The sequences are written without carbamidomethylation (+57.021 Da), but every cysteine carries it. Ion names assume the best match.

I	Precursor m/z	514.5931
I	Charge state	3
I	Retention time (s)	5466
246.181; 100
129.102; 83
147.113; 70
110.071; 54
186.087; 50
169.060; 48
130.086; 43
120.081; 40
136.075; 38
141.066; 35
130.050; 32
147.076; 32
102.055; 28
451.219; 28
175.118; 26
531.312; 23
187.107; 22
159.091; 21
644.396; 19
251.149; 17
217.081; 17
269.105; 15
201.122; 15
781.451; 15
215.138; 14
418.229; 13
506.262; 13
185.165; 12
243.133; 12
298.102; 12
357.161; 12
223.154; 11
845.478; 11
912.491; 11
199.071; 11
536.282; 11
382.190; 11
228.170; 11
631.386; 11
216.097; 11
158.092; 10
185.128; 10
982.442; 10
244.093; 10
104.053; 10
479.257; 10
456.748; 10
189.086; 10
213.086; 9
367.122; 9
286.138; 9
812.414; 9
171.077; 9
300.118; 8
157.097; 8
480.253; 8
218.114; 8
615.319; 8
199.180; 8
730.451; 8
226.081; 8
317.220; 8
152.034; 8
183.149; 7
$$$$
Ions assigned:
102.055 → Imm-E
104.053 → Imm-M
110.071 → Imm-H
129.102 → y1-H2O
130.086 → y1-NH3
147.113 → y1
158.092 → a2
169.060 → b2-NH3
186.087 → b2
228.170 → y2-H2O
246.181 → y2
286.138 → int. IGD
298.102 → b3-NH3
382.190 → int. MHI
418.229 → y4
456.748 → y8²⁺
531.312 → y5
644.396 → y6
781.451 → y7
912.491 → y8
Candidate: ANESEVMHIIGDVK
Confidence: 99%
Molecular formula: C65H108N18O23S
Monoisotopic mass: 1540.7555 Da
Precursor mass error: +1.2 ppm
Intensity explained: 50%
Backbone bonds with an ion: 8 of 13
Observed mass: 1540.757 Da
Residues whose order the peaks leave open: A1-N2, E3-V6, G11-D12

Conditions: Protease for the digest: trypsin. Spectra were recorded on Q Exactive using HCD fragmentation.